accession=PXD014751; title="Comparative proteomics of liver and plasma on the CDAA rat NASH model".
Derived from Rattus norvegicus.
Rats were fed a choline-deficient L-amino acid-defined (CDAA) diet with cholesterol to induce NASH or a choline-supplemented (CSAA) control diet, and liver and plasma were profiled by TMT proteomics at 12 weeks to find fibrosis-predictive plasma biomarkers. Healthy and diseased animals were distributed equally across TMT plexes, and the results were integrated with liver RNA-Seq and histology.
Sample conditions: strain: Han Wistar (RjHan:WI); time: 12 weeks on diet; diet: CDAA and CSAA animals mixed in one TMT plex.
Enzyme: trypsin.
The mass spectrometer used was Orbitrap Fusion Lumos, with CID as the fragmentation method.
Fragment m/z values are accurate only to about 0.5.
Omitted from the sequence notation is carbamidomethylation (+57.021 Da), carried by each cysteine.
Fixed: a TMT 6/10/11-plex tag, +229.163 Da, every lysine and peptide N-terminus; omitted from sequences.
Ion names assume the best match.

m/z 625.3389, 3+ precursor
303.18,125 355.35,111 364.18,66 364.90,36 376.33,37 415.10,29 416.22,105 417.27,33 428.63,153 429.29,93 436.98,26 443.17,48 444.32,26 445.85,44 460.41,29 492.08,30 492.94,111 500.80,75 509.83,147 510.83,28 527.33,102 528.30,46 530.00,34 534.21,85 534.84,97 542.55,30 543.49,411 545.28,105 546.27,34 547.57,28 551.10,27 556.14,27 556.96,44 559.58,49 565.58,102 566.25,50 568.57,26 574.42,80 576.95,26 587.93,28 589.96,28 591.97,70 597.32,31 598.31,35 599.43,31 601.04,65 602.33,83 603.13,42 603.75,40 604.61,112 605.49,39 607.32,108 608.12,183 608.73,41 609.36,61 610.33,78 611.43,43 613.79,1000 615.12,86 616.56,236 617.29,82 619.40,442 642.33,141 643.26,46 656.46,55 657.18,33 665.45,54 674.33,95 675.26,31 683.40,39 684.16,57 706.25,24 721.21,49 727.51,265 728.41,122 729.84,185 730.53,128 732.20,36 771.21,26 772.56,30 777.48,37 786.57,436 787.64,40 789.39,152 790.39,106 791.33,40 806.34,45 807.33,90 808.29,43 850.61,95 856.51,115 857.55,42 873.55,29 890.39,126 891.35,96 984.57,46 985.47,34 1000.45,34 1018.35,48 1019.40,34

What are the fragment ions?
- y2 +QR, 303.18
- y3 +L, 416.22
- y4 +E, 545.28
- y5 +E, 674.33
- y6 +D, 789.39
- y7 +T, 890.39
- y8++ +Q, 509.83
- y9++ +E, 574.42
- b3 +VVV, 527.33
- b5 +TV, 727.51
- b6 +E, 856.51
- b7 +Q, 984.57
- b7++, 492.94
- b8++ +T, 543.49
- b11++ +DEE, 729.84
- b12++ +L, 786.57
- b13++ +Q, 850.61
- prec-H2O+++, 619.40
- y3 isotope, 417.27
- y4 isotope, 546.27
- y5 isotope, 675.26
- b5 isotope, 728.41
- b6 isotope, 857.55
- b7 isotope, 985.47

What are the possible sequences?
VVVTVEQTDEELQR
Certainty: 0.99
Next best: -

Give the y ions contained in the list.
y2, y3, y4, y5, y6, y7, y8 and y9.

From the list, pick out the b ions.
b3, b5, b6, b7, b8, b11, b12 and b13.

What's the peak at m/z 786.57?
m/z 786.57 represents b12++, namely the first 12 residues (VVVTVEQTDEEL), charge 2+.